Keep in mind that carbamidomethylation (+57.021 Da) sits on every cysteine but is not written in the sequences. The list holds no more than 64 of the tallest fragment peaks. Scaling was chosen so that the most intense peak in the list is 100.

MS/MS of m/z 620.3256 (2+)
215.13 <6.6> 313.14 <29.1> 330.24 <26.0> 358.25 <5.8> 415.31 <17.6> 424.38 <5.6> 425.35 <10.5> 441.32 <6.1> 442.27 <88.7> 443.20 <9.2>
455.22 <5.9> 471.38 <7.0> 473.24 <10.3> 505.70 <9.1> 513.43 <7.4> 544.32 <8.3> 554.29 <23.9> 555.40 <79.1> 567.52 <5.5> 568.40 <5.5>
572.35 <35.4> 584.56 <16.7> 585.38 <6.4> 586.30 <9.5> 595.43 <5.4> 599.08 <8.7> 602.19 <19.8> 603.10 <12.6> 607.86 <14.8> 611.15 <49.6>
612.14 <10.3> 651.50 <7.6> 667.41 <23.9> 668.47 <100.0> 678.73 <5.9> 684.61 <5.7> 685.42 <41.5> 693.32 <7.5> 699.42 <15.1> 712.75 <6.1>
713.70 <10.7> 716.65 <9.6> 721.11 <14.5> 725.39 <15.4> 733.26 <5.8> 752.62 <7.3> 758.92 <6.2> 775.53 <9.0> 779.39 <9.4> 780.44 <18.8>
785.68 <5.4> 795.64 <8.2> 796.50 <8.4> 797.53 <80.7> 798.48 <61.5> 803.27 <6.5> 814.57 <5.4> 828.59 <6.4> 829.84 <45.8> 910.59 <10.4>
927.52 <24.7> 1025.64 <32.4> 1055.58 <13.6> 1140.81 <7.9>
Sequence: VDDLELLEQR[Label:13C(6)15N(4)]
Certainty: 99%
Formula: C46[13C]6H88N10[15N]4O20; Precursor mass error: -1.3 ppm; Share of listed intensity explained: 62%; Bonds covered: 8 of 9; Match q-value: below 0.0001; Source protein: Asparagine--tRNA ligase (asnS, A6QH05); Location: 361-370; Protein's organism: Staphylococcus aureus; Precursor neutral mass: 1238.637 Da
Explained peaks: 668.47 y5; 442.27 y3; 797.53 y6; 555.40 y4; 611.15 p-H2O²⁺; 685.42 b6; 572.35 b5; 1025.64 y8; 313.14 y2 or b3-NH3; 330.24 b3; 927.52 b8; 667.41 b6-H2O; 554.29 b5-H2O; 780.44 b7-H2O or y6-NH3; 415.31 a4; 1055.58 b9; 425.35 b4-H2O or y3-NH3; 910.59 y7; 544.32 a5; 651.50 y5-NH3; 513.43 y8²⁺; 215.13 b2; 424.38 y3-H2O

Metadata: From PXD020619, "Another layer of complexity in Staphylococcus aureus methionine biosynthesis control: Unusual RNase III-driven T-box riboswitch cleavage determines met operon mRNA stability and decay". Source organism: Staphylococcus aureus subsp. aureus str. Newman. Protease used: trypsin. Ions fragmented via CID. Fragments were measured at unit resolution, so match them within 0.5 m/z.